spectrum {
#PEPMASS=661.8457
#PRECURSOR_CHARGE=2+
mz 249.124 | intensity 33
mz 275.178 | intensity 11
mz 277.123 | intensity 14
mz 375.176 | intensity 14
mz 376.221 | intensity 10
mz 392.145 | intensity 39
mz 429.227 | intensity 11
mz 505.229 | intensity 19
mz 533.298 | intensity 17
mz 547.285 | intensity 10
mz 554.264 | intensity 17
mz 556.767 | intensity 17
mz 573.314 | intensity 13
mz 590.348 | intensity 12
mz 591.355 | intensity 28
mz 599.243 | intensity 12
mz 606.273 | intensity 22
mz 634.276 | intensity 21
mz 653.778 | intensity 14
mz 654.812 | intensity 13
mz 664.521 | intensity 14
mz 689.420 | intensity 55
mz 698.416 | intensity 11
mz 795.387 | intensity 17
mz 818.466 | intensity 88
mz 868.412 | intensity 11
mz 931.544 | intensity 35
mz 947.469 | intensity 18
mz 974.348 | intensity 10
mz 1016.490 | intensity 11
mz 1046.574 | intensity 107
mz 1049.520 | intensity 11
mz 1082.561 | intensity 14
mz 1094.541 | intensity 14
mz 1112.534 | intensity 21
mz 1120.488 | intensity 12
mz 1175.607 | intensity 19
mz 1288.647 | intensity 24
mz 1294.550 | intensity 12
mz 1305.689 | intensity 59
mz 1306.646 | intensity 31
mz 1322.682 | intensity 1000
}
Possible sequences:
1. FEDLEVK(+86.04)TQK (90%)
Mods: hydroxyisobutyrylation on K7 | Elemental formula: C59H95N13O21 | Precursor mass error: +0.2 ppm | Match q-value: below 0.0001 | Neutral mass: 1321.677 Da
Peak annotations: 249.124 a2; 277.123 b2; 376.221 y3; 392.145 b3; 505.229 b4; 573.314 y4-NH3; 590.348 y4; 606.273 a5; 634.276 b5; 689.420 y5; 818.466 y6; 931.544 y7; 947.469 b7; 1046.574 y8; 1175.607 y9; 1322.682 precursor

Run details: Taxon: Mus musculus. The sample: material: kidney. The proteins underwent trypsin digestion. Data were collected on timsTOF Pro. These are deconvoluted peaks, so an ion of higher charge, the precursor included, can appear at its 1+ m/z.